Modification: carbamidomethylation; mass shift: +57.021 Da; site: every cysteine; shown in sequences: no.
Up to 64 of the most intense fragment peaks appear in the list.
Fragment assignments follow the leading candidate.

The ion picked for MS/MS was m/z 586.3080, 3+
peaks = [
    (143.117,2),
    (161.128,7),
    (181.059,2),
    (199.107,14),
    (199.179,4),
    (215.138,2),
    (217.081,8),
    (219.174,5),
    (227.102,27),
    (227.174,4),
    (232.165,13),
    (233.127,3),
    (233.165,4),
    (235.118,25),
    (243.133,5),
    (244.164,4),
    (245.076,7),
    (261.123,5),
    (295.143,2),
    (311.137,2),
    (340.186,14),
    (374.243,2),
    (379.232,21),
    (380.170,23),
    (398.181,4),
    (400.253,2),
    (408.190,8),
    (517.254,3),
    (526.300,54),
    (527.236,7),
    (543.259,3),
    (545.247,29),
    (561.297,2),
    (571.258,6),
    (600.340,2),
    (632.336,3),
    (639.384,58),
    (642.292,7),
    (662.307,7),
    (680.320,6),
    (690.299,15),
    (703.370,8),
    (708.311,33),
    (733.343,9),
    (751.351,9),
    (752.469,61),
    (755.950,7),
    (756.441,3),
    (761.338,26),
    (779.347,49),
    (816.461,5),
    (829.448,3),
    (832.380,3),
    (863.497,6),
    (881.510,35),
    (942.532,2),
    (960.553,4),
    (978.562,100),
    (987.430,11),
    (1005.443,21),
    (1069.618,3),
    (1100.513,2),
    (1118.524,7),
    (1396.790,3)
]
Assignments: none made
Peptide candidates: none found

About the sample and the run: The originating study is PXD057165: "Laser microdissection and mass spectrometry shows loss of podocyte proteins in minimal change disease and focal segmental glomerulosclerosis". Sample from Homo sapiens. The sample: material: kidney glomeruli (laser-microdissected, FFPE biopsy); clinical group: membranous nephropathy. Enzymatic digestion was performed using trypsin. Instrument used: Q Exactive.